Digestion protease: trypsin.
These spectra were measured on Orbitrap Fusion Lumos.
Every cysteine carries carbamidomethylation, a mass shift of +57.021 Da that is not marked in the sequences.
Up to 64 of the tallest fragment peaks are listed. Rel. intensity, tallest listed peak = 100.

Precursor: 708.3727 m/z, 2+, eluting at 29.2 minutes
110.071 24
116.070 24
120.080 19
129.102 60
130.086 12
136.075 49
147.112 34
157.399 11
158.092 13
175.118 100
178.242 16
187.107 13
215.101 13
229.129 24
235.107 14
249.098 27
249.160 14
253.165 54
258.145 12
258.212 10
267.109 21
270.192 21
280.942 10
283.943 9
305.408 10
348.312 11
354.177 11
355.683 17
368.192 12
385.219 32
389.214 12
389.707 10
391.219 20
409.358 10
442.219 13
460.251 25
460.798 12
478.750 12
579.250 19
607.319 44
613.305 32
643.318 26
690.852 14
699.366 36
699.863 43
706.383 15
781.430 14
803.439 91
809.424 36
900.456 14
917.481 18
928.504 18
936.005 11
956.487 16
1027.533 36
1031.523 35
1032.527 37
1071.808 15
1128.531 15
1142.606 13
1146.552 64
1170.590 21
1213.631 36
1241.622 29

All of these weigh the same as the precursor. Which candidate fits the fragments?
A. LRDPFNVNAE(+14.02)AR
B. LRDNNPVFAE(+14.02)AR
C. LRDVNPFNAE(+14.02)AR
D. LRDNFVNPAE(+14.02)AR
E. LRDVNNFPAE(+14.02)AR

LRDNNPVFAE(+14.02)AR, candidate B.

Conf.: 90%
Ion assignments:
120.080 → Imm-F
158.092 → y1-NH3
175.118 → y1
187.107 → AE(+14.02)-CO internal
215.101 → AE(+14.02) internal
229.129 → y2-NH3
253.165 → b2-NH3
270.192 → b2
355.683 → b6 2+
368.192 → b3-NH3
385.219 → b3
389.214 → y3
460.251 → y4
478.750 → b8 2+
607.319 → y5
613.305 → b5
643.318 → y11-NH3 2+
699.366 → parent-H2O 2+
699.863 → parent-NH3 2+
706.383 → y6
781.430 → a7
803.439 → y7
809.424 → b7
900.456 → y8-NH3
917.481 → y8
928.504 → a8
956.487 → b8
1027.533 → b9
1031.523 → y9
1032.527 → y9 isotope
1128.531 → y10-H2O
1146.552 → y10
1170.590 → b10
1213.631 → a11
1241.622 → b11